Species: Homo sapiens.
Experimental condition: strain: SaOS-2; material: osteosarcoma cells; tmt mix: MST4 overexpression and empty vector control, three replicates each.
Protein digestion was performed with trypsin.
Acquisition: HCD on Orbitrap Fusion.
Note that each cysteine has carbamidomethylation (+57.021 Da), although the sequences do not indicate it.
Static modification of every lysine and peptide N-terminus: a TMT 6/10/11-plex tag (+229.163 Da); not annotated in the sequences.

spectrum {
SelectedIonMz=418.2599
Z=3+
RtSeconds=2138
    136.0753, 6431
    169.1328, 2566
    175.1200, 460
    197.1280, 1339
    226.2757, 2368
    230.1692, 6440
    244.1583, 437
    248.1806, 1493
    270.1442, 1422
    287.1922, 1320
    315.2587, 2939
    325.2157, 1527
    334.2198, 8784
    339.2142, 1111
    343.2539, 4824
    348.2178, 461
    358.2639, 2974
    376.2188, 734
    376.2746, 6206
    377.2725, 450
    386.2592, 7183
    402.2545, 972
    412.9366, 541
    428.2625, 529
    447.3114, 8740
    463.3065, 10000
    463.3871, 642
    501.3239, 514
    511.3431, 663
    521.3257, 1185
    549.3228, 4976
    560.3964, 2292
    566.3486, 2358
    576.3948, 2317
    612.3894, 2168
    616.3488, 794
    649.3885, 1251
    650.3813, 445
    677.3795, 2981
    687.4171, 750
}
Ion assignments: {"y1": 376.27, "y2": 463.31, "y3": 576.39, "b1": 287.19, "b2": 386.26, "b3": 549.32, "b4": 677.38, "y4-NH3": 687.42, "a2": 358.26, "a3": 521.33, "a4": 649.39, "immonium Y": 136.08, "intact tag": 230.17}
Proposed sequence: GVYQISK
Probability correct: 99%
Chemical formula: C52[13C]8H99N11[15N]2O15; Calculated mass: 1251.7593 Da; Precursor error: -1.1 ppm; Bond coverage: 6 of 6; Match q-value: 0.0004; From protein: Echinoderm microtubule-associated protein-like 4 (EML4, Q9HC35); Neutral mass: 1251.758 Da